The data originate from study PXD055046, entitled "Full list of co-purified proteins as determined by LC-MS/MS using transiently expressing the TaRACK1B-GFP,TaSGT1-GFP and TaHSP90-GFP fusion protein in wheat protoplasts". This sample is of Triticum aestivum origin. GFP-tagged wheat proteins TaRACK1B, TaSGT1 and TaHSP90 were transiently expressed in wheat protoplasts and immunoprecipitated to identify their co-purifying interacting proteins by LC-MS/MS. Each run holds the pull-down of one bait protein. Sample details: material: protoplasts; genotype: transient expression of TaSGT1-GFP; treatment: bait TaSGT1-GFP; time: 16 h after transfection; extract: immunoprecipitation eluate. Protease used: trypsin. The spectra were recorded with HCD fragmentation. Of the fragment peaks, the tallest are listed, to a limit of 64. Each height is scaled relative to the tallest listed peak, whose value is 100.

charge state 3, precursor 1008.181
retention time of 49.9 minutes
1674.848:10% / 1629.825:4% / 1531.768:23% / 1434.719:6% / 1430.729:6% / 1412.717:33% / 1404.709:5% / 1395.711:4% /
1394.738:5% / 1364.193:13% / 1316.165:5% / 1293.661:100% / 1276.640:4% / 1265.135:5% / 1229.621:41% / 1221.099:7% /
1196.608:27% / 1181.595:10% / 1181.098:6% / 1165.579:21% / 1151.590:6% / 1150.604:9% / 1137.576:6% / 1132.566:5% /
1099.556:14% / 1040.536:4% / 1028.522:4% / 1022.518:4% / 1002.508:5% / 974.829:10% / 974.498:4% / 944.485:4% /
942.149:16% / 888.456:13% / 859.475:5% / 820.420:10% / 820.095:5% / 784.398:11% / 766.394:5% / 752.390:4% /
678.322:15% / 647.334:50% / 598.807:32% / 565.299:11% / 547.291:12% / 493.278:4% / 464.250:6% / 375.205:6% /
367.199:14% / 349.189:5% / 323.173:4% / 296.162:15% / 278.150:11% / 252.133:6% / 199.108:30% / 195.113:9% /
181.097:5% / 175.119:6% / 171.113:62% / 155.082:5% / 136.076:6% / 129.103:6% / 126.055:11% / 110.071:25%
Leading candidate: TPPPTAPPGQLYQPFHPPPNPLPENYR (very high)
Formula: C142H204N36O38; Monoisotopic mass: 3021.5137 Da; Share of listed intensity explained: 80%; Bond coverage: 17 of 26; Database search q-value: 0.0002; Species: Triticum aestivum; Observed mass: 3021.521 Da; Order taken from the database: P4-T5, G9-Q10, L11-Q13, P14-F15, P21-L22, P23-Y26
Peak annotations:
- 110.071: Imm-H
- 136.076: Imm-Y
- 155.082: int PG
- 171.113: a2
- 175.119: y1
- 181.097: b2-H2O
- 195.113: int PP
- 199.108: b2
- 252.133: int PPG
- 278.150: b3-H2O
- 296.162: b3
- 323.173: int APPG
- 367.199: int PPTA
- 375.205: b4-H2O
- 464.250: int PPPTA
- 493.278: int PPGQL
- 547.291: b6-H2O
- 565.299: b6
- 598.807: y10^2+
- 647.334: y11^2+
- 678.322: y5
- 888.456: y7
- 942.149: y25^3+
- 944.485: b10
- 974.498: y26^3+
- 974.829: y26^3+ iso1
- 1002.508: y8
- 1040.536: b11-NH3
- 1099.556: y9
- 1132.566: y19^2+
- 1181.098: y20^2+
- 1181.595: y20^2+ iso1
- 1196.608: y10
- 1221.099: y21-NH3^2+
- 1229.621: y21^2+
- 1265.135: y22^2+
- 1276.640: y11-NH3
- 1293.661: y11
- 1364.193: y24^2+
- 1412.717: y25^2+
- 1430.729: y12
- 1674.848: y14